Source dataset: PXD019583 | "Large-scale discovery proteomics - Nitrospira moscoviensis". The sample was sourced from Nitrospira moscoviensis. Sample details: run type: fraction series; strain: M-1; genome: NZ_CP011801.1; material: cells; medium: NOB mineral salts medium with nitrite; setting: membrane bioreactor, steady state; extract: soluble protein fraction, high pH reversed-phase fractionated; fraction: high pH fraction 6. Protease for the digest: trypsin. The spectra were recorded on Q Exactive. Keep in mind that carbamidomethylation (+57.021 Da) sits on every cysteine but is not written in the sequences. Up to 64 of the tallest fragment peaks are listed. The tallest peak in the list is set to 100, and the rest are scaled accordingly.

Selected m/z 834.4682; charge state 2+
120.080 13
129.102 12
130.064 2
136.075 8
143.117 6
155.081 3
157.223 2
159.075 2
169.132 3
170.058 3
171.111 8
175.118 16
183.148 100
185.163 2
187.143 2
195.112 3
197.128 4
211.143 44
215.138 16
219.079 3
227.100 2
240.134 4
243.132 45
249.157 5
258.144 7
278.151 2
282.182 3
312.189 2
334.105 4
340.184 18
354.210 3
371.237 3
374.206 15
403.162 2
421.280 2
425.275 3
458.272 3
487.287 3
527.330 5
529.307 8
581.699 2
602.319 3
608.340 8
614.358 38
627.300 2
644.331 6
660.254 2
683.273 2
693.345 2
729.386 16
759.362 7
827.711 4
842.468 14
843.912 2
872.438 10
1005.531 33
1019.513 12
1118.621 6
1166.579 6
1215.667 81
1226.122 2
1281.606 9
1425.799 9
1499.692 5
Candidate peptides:
* IEPIPIYIDSPLAAR, probability 99%
Modified residues: none | Monoisotopic mass: 1666.9294 Da | Matched intensity: 73% | Backbone bonds with an ion: 10 of 14 | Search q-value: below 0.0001 | Residues the ladder does not order: I1-E2, P11-A14
Peak labels:
mz,ion
136.075,Imm-Y
175.118,y1
183.148,internal PI-CO
211.143,internal PI
215.138,a2
227.100,internal EP
243.132,b2
282.182,internal PLA
312.189,a3
340.184,b3
374.206,internal PIY
421.280,internal PIPI
487.287,internal IPIY
527.330,y5
602.319,internal PIYID
608.340,y11^2+
614.358,y6
729.386,y7
842.468,y8
1005.531,y9
1118.621,y10
1215.667,y11
1425.799,y13